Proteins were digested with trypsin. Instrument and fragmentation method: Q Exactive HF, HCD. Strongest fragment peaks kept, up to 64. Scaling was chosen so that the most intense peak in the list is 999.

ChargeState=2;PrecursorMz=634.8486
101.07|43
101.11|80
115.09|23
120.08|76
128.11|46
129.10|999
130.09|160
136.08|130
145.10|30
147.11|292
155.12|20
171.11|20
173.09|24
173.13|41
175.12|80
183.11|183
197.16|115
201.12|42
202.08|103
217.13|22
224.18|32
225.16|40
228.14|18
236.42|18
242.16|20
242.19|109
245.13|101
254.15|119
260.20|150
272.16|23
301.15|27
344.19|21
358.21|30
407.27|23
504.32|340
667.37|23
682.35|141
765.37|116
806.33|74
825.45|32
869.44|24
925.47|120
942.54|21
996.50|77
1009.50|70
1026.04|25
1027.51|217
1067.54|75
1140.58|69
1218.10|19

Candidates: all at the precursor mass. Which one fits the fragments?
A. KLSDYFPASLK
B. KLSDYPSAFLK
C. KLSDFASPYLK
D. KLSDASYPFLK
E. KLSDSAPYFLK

D, that is, KLSDASYPFLK.

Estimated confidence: 99%
Peak identities: 147.11 = y1 | 260.20 = y2 | 407.27 = y3 | 504.32 = y4 | 667.37 = y5 | 825.45 = y7 | 1027.51 = y9 | 1140.58 = y10 | 242.19 = b2 | 765.37 = b7 | 1009.50 = b9 | 129.10 = y1-H2O | 130.09 = y1-NH3 | 224.18 = b2-H2O | 225.16 = b2-NH3 | 101.11 = a1 | 173.13 = internal-LS-CO | 183.11 = internal-LS-H2O | 201.12 = internal-LS | 217.13 = internal-PF-CO | 245.13 = internal-PF | 358.21 = internal-PFL | 120.08 = immonium F | 136.08 = immonium Y